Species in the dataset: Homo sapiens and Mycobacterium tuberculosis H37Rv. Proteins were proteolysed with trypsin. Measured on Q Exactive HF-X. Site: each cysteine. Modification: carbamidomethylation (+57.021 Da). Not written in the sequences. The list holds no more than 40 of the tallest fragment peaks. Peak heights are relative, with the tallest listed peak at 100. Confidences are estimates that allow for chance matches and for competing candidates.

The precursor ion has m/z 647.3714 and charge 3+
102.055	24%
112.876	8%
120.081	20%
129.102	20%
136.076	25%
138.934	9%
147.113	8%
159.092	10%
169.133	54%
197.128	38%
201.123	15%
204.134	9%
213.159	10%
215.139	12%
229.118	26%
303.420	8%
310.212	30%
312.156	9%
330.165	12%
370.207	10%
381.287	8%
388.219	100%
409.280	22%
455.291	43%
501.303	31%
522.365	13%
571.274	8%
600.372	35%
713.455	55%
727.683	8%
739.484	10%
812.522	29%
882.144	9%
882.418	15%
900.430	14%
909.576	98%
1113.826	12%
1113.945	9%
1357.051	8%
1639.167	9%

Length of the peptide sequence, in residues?
19 residues long.

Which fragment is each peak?
388.22: y4 | 909.58: y9 | 713.46: y7 | 169.13: int(PV-CO) | 455.29: y9++ | 197.13: int(PV) | 600.37: y6 | 501.30: y5 | 310.21: int(IPV) | 812.52: y8 | 229.12: b2 | 102.06: E immonium | 409.28: int(PVLV) | 129.10: y1-H2O | 201.12: a2 | 900.43: b9-H2O | 522.37: int(PVLVL) | 330.17: b3 | 215.14: int(TL) | 213.16: int(VL) | 370.21: y4-H2O | 312.16: b3-H2O | 204.13: y2 | 147.11: y1

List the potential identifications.
1) VETLGTSTEIPVLVLPSGK (confident)

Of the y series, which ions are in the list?
y1, y2, y4, y5, y6, y7, y8 and y9.